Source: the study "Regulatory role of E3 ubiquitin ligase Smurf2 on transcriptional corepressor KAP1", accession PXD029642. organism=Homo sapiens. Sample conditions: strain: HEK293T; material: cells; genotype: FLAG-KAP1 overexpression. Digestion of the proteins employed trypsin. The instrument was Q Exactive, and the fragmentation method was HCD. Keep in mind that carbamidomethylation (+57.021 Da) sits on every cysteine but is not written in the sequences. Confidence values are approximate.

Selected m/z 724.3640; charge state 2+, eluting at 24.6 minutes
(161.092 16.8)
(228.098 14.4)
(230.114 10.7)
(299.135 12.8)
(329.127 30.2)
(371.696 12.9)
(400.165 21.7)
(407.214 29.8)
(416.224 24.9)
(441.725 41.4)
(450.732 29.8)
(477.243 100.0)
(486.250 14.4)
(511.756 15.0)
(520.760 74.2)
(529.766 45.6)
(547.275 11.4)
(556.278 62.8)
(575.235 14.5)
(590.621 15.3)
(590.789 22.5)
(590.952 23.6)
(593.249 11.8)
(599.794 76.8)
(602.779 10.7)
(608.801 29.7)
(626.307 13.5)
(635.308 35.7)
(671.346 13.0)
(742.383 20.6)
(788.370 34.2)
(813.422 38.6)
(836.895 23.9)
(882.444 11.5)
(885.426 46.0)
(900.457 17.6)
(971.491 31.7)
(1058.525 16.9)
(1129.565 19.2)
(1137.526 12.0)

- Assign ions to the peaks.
  y2+ +AA = 161.09, y8+ = 635.31, b4+ = 416.22, b7+ +PSA = 671.35, b8+ +A = 742.38, b8++ = 371.70, b9+ +A = 813.42, b9++ = 407.21, b10+ +S = 900.46, b10++ = 450.73, b11+ +A = 971.49, b11++ = 486.25, b12+ +S = 1058.53, b12++ = 529.77, b13+ +A = 1129.57, b14++ +S = 608.80, b10-H2O+ = 882.44, b10-H2O++ = 441.73, b11-H2O++ = 477.24, b12-H2O++ = 520.76, b13-H2O++ = 556.28, b14-H2O++ = 599.79, int(SAA) = 230.11

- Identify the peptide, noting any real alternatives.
  RSTAPSAAASASASAAA
Reliability: 0.99
Other possibilities: n/a

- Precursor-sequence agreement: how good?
  Theoretical m/z 724.3604; mass error +4.9 ppm.

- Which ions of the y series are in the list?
  y2 and y8.